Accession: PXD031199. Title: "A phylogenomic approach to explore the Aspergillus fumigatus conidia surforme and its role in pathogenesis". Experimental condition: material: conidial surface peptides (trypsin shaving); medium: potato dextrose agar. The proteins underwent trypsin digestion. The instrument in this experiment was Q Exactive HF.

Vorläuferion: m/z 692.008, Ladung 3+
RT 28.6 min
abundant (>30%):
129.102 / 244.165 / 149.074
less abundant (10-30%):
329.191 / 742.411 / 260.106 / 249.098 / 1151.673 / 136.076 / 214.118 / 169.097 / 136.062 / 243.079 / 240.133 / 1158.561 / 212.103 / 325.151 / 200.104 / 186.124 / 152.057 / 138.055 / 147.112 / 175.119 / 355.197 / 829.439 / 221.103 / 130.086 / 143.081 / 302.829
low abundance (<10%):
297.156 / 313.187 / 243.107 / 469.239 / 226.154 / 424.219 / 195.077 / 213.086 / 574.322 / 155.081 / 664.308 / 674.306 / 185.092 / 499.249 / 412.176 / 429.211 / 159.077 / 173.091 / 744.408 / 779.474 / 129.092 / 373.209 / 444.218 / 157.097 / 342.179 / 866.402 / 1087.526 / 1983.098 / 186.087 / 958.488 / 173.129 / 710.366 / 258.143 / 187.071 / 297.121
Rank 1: MQGGVVSEKAEESPATTQPK
How sure: 0.90
Mods: none | Molecular formula: C86H144N24O33S | Monoisotopic mass: 2073.0048 Da | Cleavages seen: 9 of 19 | Measured neutral mass: 2073.002 Da | Stretches of unproven order: M1-Q2, G3-K9, P14-A15, T16-Q18
Assignments: 147.112 (y1 +K); 244.165 (y2 +P); 574.322 (y5 +TTQ); 742.411 (y7 +PA); 829.439 (y8 +S); 958.488 (y9 +E); 1087.526 (y10 +E); 1158.561 (y11 +A); 260.106 (b2 +MQ); 129.102 (y1-H2O); 130.086 (y1-NH3); 226.154 (y2-H2O); 355.197 (y3-NH3); 243.079 (b2-NH3); 214.118 (GGV internal); 243.107 (QGG internal); 313.187 (GGVV internal); 342.179 (QGGV internal); 499.249 (PATTQ internal)